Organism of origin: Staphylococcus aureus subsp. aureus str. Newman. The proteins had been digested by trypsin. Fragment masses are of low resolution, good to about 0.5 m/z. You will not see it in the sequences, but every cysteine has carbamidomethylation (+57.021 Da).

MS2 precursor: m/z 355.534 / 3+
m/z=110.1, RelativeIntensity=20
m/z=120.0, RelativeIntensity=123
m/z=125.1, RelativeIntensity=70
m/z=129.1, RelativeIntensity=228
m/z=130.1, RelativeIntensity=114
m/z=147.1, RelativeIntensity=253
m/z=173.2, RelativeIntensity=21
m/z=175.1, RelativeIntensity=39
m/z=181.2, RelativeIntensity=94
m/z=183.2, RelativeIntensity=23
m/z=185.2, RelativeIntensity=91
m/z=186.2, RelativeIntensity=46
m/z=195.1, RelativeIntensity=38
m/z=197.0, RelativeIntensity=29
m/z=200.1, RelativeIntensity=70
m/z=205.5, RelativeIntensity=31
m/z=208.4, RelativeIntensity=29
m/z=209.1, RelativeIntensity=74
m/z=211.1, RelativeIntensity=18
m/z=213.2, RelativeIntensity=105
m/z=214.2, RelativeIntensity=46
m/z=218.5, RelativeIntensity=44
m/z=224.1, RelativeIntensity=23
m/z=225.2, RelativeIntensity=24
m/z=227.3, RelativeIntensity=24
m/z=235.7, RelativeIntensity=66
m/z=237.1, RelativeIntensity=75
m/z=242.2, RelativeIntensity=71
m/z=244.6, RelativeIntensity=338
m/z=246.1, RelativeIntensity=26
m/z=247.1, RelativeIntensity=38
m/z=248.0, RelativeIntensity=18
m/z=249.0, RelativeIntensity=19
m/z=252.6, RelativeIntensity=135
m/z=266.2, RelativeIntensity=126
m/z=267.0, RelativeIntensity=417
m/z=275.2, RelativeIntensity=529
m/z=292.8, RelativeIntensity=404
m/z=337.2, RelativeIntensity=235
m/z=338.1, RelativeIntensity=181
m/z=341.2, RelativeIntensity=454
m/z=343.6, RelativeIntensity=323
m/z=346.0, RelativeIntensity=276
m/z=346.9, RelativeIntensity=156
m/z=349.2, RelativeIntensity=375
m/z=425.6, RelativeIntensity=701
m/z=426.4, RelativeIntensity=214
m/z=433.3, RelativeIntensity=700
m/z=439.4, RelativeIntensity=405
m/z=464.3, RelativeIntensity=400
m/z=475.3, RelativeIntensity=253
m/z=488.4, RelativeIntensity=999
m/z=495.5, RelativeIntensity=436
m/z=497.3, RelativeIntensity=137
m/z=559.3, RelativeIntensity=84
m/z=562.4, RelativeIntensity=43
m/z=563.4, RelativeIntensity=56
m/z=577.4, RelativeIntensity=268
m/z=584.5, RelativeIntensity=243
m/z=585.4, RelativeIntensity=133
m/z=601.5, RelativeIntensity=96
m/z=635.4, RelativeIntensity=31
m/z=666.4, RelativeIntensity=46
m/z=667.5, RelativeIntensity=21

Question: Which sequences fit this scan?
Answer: AKTYIFGHK (0.98)

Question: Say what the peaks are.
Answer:
ion	m/z
immonium H	110.1
immonium F	120.0
y1-H2O	129.1
y1	147.1
b2-NH3	183.2
b2	200.1
y4(2+)	244.6
y2-H2O	266.2
y3	341.2
y7(2+)	433.3
b4	464.3
y4	488.4
y8(2+)	497.3
b5-H2O	559.3
b5	577.4
y5	601.5

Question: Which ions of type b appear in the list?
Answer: b2, b4 and b5.

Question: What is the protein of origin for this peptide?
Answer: Probable manganese-dependent inorganic pyrophosphatase (ppaC, P65752), residues 2 to 10.

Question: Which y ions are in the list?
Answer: y1, y3, y4, y5, y7 and y8.

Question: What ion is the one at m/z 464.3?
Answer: The identity of the m/z 464.3 peak is b4: the first 4 residues (AKTY), charge 1+.